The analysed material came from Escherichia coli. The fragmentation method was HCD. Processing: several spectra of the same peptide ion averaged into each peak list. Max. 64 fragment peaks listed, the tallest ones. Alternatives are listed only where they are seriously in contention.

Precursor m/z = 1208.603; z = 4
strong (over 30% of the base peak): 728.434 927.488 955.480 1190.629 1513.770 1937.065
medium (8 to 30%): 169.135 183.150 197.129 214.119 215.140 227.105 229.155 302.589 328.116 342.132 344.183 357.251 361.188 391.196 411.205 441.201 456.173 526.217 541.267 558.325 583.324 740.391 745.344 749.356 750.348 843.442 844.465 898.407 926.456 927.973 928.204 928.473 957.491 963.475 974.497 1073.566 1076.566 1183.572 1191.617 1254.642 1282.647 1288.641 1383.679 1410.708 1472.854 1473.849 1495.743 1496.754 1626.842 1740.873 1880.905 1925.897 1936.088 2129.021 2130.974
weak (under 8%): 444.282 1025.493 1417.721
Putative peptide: Q[-17.0265]RYWGAPIPMVTLEDGTVMPTPDDQ[+0.9840]LPVILPEDVVMDGINSPIK
Match confidence: 90%
Runners-up: none
Molecular formula: C217H340N50O68S3
Calculated monoisotopic mass: 4830.3846 Da
Order not fixed by the main ion series: Q1-A6, P7-I8, P9-M10, E14-D15, G16-V18, P20-L26, P27-I29, P31-V34, G38-I39, P42-K44
Matched peaks: 357.251 y3, 444.282 y4, 558.325 y5, 728.434 y7, 843.442 y8, 974.497 y9, 1073.566 y10, 1513.770 y14, 1626.842 y15, 1936.088 y18, 1417.721 y26++, 745.344 b6, 955.480 b8, 1183.572 b10, 1282.647 b11, 1383.679 b12, 1496.754 b13, 1740.873 b15, 2129.021 b19, 957.491 y9-NH3, 1495.743 y14-H2O, 740.391 b13-NH3++, 1880.905 b17-H2O, 927.488 a8, 1254.642 a11, 169.135 internal PV-CO, 197.129 internal PV, 215.140 internal TL, 227.105 internal PE, 328.116 internal PDD, 342.132 internal PED, 344.183 internal TLE, 441.201 internal PEDV, 526.217 internal PTPDD, 1937.065 y18 isotope